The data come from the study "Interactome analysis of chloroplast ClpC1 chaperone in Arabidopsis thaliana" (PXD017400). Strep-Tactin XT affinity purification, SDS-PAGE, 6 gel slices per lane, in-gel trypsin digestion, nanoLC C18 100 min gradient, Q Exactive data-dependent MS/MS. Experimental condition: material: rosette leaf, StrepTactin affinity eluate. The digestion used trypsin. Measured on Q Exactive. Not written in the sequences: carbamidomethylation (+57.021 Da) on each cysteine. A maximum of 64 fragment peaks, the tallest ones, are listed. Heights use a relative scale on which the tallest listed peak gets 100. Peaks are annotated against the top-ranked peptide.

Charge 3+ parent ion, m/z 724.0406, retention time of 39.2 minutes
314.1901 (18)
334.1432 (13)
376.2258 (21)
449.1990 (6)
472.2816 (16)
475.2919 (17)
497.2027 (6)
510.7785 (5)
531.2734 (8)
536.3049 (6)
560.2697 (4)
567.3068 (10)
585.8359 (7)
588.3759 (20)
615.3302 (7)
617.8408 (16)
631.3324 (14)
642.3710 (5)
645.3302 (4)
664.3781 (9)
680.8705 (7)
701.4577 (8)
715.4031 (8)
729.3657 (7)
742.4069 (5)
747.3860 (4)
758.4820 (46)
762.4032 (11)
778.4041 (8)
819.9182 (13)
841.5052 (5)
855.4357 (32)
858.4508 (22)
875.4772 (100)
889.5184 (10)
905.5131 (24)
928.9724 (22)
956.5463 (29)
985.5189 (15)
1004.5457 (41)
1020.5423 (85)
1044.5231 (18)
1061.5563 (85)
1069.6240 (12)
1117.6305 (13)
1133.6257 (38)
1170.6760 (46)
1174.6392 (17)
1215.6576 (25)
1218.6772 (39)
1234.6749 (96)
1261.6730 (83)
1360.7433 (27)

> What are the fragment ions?
y5: 664.3781
y7: 875.4772
y8: 1061.5563
y8++: 531.2734
y9: 1174.6392
y10: 1261.6730
y10++: 631.3324
y11: 1360.7433
y11++: 680.8705
y12++: 762.4032
y13++: 819.9182
y14++: 855.4357
y15++: 928.9724
y16++: 985.5189
y7-NH3: 858.4508
y8-NH3: 1044.5231
internal-FAD: 334.1432
internal-FADY: 497.2027
internal-PNKFQ: 615.3302
internal-PNKFQN: 729.3657

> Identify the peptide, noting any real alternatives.
AELFADYVSIWPNKFQNK
Est. probability: 0.99
Also possible: n/a
Another precursor seems to contribute: VITLDM(ox)GLLVAGTK, charge 2, m/z 723.92; its peaks: y5 475.2919, y6 588.3759, y7 701.4577, y8 758.4820, y9 905.5131, y10 1020.5423, y11 1133.6257, y12 1234.6749